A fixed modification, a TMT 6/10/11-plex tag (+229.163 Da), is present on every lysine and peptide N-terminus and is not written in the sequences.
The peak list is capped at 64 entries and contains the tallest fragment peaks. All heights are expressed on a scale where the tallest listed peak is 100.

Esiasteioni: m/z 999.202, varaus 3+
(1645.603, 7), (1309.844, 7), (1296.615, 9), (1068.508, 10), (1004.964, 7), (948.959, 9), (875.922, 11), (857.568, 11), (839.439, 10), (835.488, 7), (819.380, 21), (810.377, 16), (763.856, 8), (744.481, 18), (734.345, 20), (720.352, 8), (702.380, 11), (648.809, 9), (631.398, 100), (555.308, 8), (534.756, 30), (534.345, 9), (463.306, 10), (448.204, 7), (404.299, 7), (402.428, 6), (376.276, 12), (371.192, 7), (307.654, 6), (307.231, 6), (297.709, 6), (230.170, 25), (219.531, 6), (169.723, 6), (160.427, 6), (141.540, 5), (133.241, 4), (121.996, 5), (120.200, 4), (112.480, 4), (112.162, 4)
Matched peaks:
m/z 376.276: y1 +K
m/z 463.306: y2 +S
m/z 534.345: y3 +A
m/z 631.398: y4 +P
m/z 744.481: y5 +I
m/z 857.568: y6 +L
m/z 555.308: b4
m/z 702.380: b5 +F
m/z 839.439: b6 +H
m/z 1068.508: b8 +ND
m/z 534.756: b8++
m/z 1296.615: b10 +ID
m/z 648.809: b10++
m/z 734.345: b12++ +GN
m/z 948.959: b16++
m/z 819.380: b14-H2O++
m/z 875.922: b15-H2O++
m/z 1004.964: b17-NH3++
m/z 371.192: internal IQE
m/z 230.170: cleaved tag
Suggested sequence: NGPGFHNDIDGNSTIQEILIPASK
Estimated probability: 0.99
Calculated mass: 2994.5816 Da | Share of listed intensity explained: 72% | Cleavages seen: 13 of 23 | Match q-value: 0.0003 | Organism: Canis lupus | Neutral mass: 2994.584 Da

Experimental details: This sample is of Canis lupus familiaris origin. Sample details: strain: MDCK-II. The digesting enzyme was trypsin. Measured on Orbitrap Fusion Lumos.